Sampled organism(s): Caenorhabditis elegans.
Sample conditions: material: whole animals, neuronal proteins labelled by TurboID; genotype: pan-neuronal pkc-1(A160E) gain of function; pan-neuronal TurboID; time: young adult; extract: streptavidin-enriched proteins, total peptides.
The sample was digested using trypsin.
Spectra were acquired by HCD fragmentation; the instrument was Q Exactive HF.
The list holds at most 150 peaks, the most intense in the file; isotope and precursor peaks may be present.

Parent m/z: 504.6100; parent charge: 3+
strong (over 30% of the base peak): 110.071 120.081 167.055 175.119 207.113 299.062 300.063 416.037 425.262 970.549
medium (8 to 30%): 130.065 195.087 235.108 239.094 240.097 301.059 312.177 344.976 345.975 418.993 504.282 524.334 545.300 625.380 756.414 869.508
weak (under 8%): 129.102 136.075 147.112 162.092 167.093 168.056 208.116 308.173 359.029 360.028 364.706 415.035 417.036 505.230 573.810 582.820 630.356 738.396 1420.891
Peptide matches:
* SFIGHTLMTVLHR, probability 99%
Mods: none
Calculated mass: 1510.8079 Da
Precursor error: +0.2 ppm
Explained intensity: 52%
Cleavages seen: 10 of 12
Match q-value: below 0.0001
Protein match: UDP-glucuronosyltransferase (ugt-62, Q21603)
Measured neutral mass: 1510.808 Da
Residues whose order the peaks leave open: S1-F2, G4-H5
Ion assignments: imm(H) at 110.071; imm(F) at 120.081; int GH-CO at 167.093; y1 at 175.119; int GH at 195.087; a2 at 207.113; a2 iso1 at 208.116; b2 at 235.108; int IGH at 308.173; y2 at 312.177; y3 at 425.262; y4 at 524.334; y9-H2O(2+) at 545.300; y10-H2O(2+) at 573.810; y10(2+) at 582.820; y5 at 625.380; y11-H2O(2+) at 630.356; b7-H2O at 738.396; b7 at 756.414; y7 at 869.508; y8 at 970.549